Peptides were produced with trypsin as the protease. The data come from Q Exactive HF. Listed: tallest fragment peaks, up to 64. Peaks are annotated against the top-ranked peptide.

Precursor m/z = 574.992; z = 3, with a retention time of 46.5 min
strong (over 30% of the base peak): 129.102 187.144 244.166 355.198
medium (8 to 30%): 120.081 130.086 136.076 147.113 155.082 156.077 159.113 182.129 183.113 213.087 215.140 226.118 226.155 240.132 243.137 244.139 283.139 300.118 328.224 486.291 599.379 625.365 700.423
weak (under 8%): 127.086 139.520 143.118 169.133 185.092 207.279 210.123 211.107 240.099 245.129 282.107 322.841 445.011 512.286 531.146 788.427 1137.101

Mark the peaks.
127.086 (a2) | 129.102 (y1-H2O) | 130.086 (y1-NH3) | 147.113 (y1) | 155.082 (b2) | 185.092 (PD-CO internal) | 187.144 (TL-CO internal) | 213.087 (PD internal) | 215.140 (TL internal) | 226.118 (PQ internal) | 226.155 (y2-H2O) | 244.166 (y2) | 282.107 (PDS-H2O internal) | 283.139 (b3) | 300.118 (PDS internal) | 328.224 (TII internal) | 355.198 (y3-H2O) | 486.291 (y4) | 512.286 (b5) | 599.379 (y5) | 625.365 (b6) | 700.423 (y6)

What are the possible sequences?
GPQKTLPDSVTIIEPK
Reliability: near certain, 99%

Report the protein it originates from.
40S ribosomal protein S3 (IFM53868_02838, A0ABQ1AEP7, Aspergillus udagawae), residues 202 to 217 (shared; other genes: 2).

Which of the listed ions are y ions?
y1, y2, y4, y5 and y6.

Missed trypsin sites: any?
Number missed: 1, directly after K4.